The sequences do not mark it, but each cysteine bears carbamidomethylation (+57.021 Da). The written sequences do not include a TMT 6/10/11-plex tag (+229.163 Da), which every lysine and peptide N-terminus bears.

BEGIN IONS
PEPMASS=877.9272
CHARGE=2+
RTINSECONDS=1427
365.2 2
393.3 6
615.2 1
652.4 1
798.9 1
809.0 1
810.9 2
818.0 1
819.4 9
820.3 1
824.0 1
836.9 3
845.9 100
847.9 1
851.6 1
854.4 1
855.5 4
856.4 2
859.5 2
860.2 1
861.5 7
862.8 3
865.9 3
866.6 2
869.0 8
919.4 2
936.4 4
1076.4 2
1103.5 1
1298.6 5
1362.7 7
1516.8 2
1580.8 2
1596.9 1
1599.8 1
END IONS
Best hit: YPTIDQELM(ox)EDR (very likely, 90%)
Modified residues: oxidation on M9; Monoisotopic mass: 1753.8396 Da; Bond coverage: 4 of 11; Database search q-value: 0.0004; Protein match: All-trans-retinol dehydrogenase [NAD(+)] ADH4 (Adh4, Q9QYY9); Residues whose order the peaks leave open: P2-D5, Q6-E7, L8-D11
Assignments:
* 936.4 = y7
* 1362.7 = y11
* 393.3 = b1
* 819.4 = b5
* 1076.4 = b7
* 1580.8 = b11
* 869.0 = prec-18^2
* 820.3 = b5+i

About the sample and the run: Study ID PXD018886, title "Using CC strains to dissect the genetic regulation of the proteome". Species of origin: Mus musculus. Liver lysed in urea/EPPS, reduced, alkylated, Lys-C/trypsin digested, TMT11plex labelled with pooled reference channel, basic pH reversed-phase fractionation (12 of 24 fractions), nanoLC on Accucore C18, Orbitrap Fusion Lumos SPS-MS3. Sample details: material: liver; strain: Collaborative Cross inbred strains (mixed); mixed: 10 Collaborative Cross mice of both sexes plus pooled reference channel. Digest: trypsin. The instrument in this experiment was Orbitrap Fusion Lumos; ions were fragmented by CID. Expect fragment mass errors of up to 0.5 m/z.